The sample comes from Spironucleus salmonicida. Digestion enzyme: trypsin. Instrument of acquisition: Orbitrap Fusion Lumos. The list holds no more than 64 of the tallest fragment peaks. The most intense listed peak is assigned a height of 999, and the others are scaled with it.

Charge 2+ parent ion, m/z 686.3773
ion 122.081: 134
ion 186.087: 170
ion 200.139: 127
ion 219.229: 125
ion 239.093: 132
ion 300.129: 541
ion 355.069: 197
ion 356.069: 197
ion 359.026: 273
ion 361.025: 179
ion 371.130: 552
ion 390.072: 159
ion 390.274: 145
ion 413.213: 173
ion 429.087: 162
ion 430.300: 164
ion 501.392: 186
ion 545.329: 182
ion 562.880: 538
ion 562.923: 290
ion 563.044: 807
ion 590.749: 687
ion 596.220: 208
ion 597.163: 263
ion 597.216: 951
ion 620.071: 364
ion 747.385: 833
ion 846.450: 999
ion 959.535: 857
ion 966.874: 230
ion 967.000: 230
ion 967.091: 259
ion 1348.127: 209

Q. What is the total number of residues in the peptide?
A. The peptide is 13 residues long.

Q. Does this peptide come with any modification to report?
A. No, there is none to report.

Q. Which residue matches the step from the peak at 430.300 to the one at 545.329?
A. Peak-to-peak difference 115.029; matches aspartate (D), residue mass 115.027.

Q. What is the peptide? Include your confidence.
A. ANNLLVSDDGIIK (prob. 99%)

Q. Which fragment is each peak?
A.
186.087,b2
300.129,b3
413.213,b4
430.300,y4
545.329,y5
747.385,y7
846.450,y8
959.535,y9

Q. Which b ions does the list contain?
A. b2, b3 and b4.

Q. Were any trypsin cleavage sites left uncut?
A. Zero missed sites.

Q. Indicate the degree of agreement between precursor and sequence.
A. Calculated m/z 686.3775 implies an error of -0.4 ppm.

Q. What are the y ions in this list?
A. y4, y5, y7, y8 and y9.